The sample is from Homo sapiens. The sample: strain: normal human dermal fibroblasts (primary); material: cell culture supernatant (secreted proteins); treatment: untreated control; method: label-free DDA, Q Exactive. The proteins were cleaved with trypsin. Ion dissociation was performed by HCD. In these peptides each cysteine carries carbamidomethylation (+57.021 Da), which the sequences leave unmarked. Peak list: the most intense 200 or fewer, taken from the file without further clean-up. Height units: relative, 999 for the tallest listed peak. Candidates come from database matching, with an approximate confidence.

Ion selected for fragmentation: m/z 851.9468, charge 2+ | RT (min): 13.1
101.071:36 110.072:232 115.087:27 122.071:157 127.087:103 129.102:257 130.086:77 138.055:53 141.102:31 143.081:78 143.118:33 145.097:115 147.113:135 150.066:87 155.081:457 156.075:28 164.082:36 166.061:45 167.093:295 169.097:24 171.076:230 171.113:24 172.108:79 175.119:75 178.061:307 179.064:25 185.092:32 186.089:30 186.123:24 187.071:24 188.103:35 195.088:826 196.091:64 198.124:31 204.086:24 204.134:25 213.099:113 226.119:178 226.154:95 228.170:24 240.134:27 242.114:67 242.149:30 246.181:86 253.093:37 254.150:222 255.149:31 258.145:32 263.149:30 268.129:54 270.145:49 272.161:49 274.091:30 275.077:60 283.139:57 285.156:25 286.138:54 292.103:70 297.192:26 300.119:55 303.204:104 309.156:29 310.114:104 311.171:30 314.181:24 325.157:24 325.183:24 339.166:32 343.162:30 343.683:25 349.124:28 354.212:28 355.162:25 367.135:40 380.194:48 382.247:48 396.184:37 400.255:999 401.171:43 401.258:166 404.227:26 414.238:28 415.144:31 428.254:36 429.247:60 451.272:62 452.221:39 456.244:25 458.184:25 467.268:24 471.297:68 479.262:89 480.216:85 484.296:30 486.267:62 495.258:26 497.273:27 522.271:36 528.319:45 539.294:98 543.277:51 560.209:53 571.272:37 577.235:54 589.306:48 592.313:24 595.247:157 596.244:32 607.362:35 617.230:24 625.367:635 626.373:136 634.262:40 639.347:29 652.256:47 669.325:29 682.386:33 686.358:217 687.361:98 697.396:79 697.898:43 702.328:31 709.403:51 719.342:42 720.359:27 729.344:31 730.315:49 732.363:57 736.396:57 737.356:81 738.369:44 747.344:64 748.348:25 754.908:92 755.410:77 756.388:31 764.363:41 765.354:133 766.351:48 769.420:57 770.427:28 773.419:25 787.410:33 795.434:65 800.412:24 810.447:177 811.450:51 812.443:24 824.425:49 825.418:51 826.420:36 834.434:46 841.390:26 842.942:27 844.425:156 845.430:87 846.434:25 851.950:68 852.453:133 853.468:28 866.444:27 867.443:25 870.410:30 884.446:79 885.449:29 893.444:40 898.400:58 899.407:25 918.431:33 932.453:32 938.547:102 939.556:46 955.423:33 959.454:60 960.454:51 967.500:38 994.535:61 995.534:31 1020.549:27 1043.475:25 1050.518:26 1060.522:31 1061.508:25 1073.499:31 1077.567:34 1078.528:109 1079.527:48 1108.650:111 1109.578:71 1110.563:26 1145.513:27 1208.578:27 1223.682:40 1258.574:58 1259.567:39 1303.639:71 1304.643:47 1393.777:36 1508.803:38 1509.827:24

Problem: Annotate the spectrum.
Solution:
y1: 147.113
y2: 246.181
y3: 303.204
y4: 400.255
y5: 471.297
y6: 528.319
y7: 625.367
y9: 810.447
y10: 938.547
y12: 1108.650
y13: 1223.682
y15: 1393.777
y15²⁺: 697.396
y16: 1508.803
y16²⁺: 754.908
b2: 195.088
b3: 310.114
b4: 367.135
b5: 480.216
b6: 595.247
b8: 765.354
b9: 893.444
b11: 1078.528
b14: 1303.639
y1-H2O: 129.102
y1-NH3: 130.086
y2-H2O: 228.170
y4-H2O: 382.247
y8-NH3: 736.396
b3-H2O: 292.103
b4-H2O: 349.124
b6-H2O: 577.235
b7-H2O: 634.262
b8-H2O: 747.344
b10-H2O: 932.453
b11-H2O: 1060.522
b11-NH3: 1061.508
b16-H2O²⁺: 720.359
a2: 167.093
a8: 737.356
precursor-H2O²⁺: 842.942
precursor²⁺: 851.950
PG-CO internal: 127.087
AP-CO internal: 141.102
GL-CO internal: 143.118
PG internal: 155.081
AP internal: 169.097
GL internal: 171.113
GQ internal: 186.089
KG internal: 186.123
QP-CO internal: 198.124
QP internal: 226.119
HN[Deamidated] internal: 253.093
PGV internal: 254.150
GQP internal: 283.139
N[Deamidated]GL internal: 286.138
KGQ internal: 314.181
GLDG internal: 343.162
PGAPG internal: 380.194
DGLK internal: 414.238
PGAPGV internal: 479.262
imm. Q: 101.071
imm. H: 110.072
b2 isotope: 196.091
y4 isotope: 401.258
b6 isotope: 596.244
y7 isotope: 626.373
y15²⁺ isotope: 697.898
b8-H2O isotope: 748.348
y16²⁺ isotope: 755.410
b8 isotope: 766.351
y9 isotope: 811.450
precursor²⁺ isotope: 852.453
y10 isotope: 939.556
b11 isotope: 1079.527
b14 isotope: 1304.643

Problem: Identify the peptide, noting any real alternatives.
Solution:
1. GHN[Deamidated]GLDGLKGQPGAPGVK (0.99)

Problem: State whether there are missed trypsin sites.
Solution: Yes, 1: after K9.

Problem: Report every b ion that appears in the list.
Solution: b2, b3, b4, b5, b6, b8, b9, b11 and b14.